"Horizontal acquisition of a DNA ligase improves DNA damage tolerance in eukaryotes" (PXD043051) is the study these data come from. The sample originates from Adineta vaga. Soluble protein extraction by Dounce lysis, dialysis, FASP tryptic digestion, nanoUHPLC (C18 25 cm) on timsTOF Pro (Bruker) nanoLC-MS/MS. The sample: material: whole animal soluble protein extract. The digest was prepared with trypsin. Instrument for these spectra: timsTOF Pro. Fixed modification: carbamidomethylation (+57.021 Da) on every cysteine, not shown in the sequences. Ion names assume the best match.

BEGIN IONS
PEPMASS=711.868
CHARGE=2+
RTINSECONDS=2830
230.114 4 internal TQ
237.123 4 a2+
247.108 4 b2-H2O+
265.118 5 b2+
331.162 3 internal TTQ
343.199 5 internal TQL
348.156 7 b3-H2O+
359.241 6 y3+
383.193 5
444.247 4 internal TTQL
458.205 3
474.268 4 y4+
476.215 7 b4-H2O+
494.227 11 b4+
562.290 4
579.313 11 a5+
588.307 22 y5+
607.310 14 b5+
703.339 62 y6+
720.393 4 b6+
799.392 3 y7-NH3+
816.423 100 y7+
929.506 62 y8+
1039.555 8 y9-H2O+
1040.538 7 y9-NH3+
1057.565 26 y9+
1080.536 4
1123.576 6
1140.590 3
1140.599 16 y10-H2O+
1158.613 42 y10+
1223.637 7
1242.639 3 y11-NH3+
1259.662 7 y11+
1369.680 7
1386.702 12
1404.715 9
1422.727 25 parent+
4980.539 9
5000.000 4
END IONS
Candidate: YTTQLLDNDIAR
Confidence: confident
Elemental formula: C61H99N17O22
Calculated monoisotopic mass: 1421.7151 Da
Explained intensity: 87%
Bonds covered: 9 of 11
Observed mass: 1421.721 Da
Order taken from the database: I10-R12